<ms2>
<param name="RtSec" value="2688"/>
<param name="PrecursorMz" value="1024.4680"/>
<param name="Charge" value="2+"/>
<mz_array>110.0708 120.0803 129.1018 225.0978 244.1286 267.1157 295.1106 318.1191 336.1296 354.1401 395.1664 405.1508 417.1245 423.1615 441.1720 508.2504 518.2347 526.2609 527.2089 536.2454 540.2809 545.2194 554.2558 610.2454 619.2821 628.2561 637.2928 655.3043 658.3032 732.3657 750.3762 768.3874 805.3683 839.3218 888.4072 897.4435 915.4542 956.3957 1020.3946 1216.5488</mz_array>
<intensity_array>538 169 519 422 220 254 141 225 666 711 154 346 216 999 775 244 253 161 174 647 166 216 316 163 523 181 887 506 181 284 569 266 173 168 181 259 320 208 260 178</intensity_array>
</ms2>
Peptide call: ESHSITIFIGEDDKM(ox)FY (prob. 90%)
PTMs: oxidation on M15
Monoisotopic mass: 2046.9245 Da
Precursor mass error: -1.5 ppm
Bond coverage: 7 of 16
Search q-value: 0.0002
Specificity: one end was not made by the enzyme
Peak assignments:
mz,ion
110.07,imm H
120.08,imm F
225.10,int SH
244.13,int DK
267.12,int M(ox)F-CO
295.11,int M(ox)F
336.13,b3-H2O
354.14,b3
417.12,int GEDD
423.16,b4-H2O
441.17,b4
526.26,a5
536.25,b5-H2O
540.28,y4-CH4SO
554.26,b5
637.29,b6-H2O
655.30,b6
750.38,b7-H2O
768.39,b7
897.44,b8-H2O
915.45,b8
956.40,y8-CH4SO
1020.39,y8
1216.55,y10-CH4SO

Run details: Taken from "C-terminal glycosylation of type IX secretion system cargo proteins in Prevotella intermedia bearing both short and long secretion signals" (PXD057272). The sample derives from Prevotella intermedia ATCC 25611 = DSM 20706. For digestion, trypsin was used. Source instrument: Orbitrap Fusion Lumos.